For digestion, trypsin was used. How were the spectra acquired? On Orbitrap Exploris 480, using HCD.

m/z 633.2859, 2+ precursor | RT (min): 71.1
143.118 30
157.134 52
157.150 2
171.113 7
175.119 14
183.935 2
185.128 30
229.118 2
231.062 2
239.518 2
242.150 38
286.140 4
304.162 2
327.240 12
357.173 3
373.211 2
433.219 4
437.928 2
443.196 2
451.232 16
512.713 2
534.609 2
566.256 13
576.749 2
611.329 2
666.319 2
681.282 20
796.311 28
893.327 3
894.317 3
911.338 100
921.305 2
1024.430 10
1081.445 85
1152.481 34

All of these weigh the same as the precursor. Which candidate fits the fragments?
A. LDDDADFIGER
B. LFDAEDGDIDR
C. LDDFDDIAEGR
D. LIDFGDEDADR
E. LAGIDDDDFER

E; LAGIDDDDFER.

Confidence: 99%
Marked peaks: 175.119 = y1; 304.162 = y2; 451.232 = y3; 566.256 = y4; 681.282 = y5; 796.311 = y6; 911.338 = y7; 1024.430 = y8; 512.713 = y8++; 1081.445 = y9; 1152.481 = y10; 576.749 = y10++; 185.128 = b2; 242.150 = b3; 433.219 = y3-H2O; 893.327 = y7-H2O; 894.317 = y7-NH3; 157.134 = a2; 143.118 = internal-GI-CO; 171.113 = internal-GI; 229.118 = internal-ID; 231.062 = internal-DD; 286.140 = internal-GID